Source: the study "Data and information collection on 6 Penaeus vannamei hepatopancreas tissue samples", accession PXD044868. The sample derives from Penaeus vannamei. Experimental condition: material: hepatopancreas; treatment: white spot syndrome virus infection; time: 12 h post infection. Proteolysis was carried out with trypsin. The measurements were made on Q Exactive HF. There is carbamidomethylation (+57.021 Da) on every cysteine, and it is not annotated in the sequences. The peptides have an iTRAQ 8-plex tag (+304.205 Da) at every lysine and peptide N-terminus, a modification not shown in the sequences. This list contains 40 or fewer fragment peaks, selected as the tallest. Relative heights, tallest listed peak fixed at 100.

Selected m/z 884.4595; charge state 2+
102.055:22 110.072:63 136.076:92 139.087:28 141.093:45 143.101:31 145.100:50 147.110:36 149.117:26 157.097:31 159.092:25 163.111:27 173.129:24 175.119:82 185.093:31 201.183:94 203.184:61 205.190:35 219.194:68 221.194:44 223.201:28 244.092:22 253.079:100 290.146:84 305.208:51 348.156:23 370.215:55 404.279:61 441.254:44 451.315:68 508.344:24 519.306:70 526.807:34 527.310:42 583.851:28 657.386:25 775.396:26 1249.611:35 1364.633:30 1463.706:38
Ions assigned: 102.055 is Imm-E, 175.119 is y1, 290.146 is y2, 404.279 is b1, 519.306 is b2, 775.396 is y7, 1249.611 is y11, 1364.633 is y12
First choice: VDLTMEGLSLDDR
Match confidence: 90%
Protein match: Tyrosine--tRNA ligase (C7M84_002630, A0A3R7MJV2)
Neutral mass: 1766.904 Da
Residues whose order the peaks leave open: L3-E6, G7-D11